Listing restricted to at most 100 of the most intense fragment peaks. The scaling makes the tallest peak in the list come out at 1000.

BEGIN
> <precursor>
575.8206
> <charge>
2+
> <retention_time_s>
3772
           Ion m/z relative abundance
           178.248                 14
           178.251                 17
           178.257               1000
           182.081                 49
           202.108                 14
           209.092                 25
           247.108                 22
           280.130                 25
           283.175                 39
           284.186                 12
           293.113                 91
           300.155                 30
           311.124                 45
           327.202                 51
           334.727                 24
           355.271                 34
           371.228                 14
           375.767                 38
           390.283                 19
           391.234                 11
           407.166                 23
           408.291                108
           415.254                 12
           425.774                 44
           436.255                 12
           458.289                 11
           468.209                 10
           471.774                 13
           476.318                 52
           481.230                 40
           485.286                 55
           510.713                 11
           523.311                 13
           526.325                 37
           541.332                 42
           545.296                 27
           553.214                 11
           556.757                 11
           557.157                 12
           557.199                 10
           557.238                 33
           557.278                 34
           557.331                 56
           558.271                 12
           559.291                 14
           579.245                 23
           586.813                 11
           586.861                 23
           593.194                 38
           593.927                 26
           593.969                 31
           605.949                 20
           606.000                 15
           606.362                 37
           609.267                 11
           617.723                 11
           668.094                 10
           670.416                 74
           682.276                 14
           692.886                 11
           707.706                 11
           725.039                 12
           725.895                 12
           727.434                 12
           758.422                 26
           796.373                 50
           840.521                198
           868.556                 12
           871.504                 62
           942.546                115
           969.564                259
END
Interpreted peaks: 182.081 (y1 +Y) | 311.124 (y2 +E) | 481.230 (y4 +GL) | 796.373 (y7 +SDI) | 355.271 (b3 +KIL) | 557.331 (b5 +SD) | 670.416 (b6 +I) | 727.434 (b7 +G) | 840.521 (b8 +L) | 969.564 (b9 +E) | 485.286 (b9 2+) | 293.113 (y2-H2O) | 327.202 (b6-NH3 2+) | 300.155 (int(GLE))
Call: KILSDIGLEY (near certain)
Modified residues: none
Molecular formula: C53H87N11O17
Mass error: -1.3 ppm
Matched intensity: 31%
Backbone bonds with an ion: 6 of 9
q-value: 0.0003
Protein match: Activity-dependent neuroprotector homeobox protein (ADNP, Q9H2P0)
Protein positions: 21-30
Neutral mass: 1149.627 Da
Stretches of unproven order: K1-L3, S4-D5

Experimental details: Biological source: Homo sapiens. Sample conditions: material: brain tumor tissue; clinical group: medulloblastoma; extract: HLA class I immunoprecipitation (W6/32). Proteolytic digestion was not part of the sample preparation. How were the spectra acquired? On Orbitrap Fusion Lumos, using CID.